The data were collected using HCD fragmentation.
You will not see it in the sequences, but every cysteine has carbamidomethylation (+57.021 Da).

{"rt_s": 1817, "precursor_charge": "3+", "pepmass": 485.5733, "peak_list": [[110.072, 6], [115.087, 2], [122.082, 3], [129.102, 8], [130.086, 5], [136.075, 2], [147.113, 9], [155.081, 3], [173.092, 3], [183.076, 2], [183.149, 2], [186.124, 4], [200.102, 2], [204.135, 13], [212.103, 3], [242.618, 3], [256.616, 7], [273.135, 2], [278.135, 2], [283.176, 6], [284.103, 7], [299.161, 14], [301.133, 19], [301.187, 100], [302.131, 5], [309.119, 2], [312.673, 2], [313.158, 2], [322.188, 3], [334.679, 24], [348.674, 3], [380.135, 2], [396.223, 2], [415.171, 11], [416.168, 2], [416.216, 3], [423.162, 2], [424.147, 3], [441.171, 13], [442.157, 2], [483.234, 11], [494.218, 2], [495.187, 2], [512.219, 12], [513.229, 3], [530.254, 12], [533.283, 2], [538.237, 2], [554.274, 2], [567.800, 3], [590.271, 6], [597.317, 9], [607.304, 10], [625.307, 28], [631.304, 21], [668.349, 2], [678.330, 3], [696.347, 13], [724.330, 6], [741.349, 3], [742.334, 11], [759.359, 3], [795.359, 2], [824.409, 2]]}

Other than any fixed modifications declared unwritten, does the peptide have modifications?
No modification to report.

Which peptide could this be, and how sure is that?
1) YHGGPLAQTNDPGK: 0.99

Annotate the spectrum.
301.187 -> y3, 625.307 -> b6, 631.304 -> y6, 301.133 -> b2, 696.347 -> b7, 204.135 -> y2, 530.254 -> y5, 512.219 -> b5, 742.334 -> y7-NH3, 415.171 -> b4, 607.304 -> b6-H2O, 147.113 -> y1, 597.317 -> a6, 129.102 -> y1-H2O, 256.616 -> b5++, 110.072 -> H immonium, 283.176 -> y3-H2O, 130.086 -> y1-NH3, 186.124 -> y2-H2O, 348.674 -> b7++, 212.103 -> int(GGP), 416.216 -> y4, 513.229 -> y5-NH3, 678.330 -> b7-H2O, 155.081 -> int(GP), 759.359 -> y7, 741.349 -> y7-H2O, 668.349 -> a7, 313.158 -> b6++, 200.102 -> int(AQ), 273.135 -> a2, 494.218 -> b5-H2O, 824.409 -> b8, 136.075 -> Y immonium